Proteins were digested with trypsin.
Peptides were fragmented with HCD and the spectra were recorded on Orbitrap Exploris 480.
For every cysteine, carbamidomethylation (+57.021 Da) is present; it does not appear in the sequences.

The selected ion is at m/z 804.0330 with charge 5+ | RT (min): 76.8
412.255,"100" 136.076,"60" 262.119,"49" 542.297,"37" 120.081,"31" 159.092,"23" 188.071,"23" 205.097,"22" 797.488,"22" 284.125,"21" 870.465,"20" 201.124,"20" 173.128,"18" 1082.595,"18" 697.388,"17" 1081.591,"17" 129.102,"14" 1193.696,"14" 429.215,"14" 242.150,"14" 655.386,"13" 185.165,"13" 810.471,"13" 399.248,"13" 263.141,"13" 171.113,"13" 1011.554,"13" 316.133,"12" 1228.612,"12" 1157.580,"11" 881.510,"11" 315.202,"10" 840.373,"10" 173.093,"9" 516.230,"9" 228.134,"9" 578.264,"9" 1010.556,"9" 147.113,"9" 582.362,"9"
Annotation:
Imm-F: 120.081
y1-H2O: 129.102
Imm-Y: 136.076
y1: 147.113
b2: 171.113
y2-NH3: 201.124
b3: 242.150
y7^2: 315.202
y9^2: 399.248
y9: 797.488
y18^2: 870.465
y13: 1193.696
Best match: VAAAYAIAGIVKDEELSADYIIPSTFNPEVAPAVAAAVAK, 0.60
Precursor neutral mass: 4015.129 Da